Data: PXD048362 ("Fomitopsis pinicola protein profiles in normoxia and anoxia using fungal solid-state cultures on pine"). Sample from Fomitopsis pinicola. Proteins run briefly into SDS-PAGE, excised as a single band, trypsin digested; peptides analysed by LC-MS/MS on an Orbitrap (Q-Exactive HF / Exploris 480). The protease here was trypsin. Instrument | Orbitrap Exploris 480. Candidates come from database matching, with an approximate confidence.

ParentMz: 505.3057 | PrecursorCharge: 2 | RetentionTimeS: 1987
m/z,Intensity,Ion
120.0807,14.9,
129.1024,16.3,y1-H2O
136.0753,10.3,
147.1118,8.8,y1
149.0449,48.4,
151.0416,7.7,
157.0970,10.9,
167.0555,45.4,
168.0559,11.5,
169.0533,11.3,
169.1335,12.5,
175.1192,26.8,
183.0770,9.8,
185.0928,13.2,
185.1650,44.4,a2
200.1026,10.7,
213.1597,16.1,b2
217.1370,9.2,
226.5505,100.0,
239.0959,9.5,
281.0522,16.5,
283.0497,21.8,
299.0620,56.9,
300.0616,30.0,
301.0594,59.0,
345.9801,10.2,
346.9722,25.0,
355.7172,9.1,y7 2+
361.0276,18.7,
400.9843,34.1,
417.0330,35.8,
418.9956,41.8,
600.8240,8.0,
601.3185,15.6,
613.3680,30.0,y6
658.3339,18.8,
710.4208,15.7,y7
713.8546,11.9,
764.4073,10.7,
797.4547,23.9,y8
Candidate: LVSPPGIQAK [90%]
PTMs: none | Error: +0.1 ppm | Matched intensity: 18% | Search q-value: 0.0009 | Protein match: Phosphoacetylglucosamine mutase (FOMPIDRAFT_1141107, S8EFM0)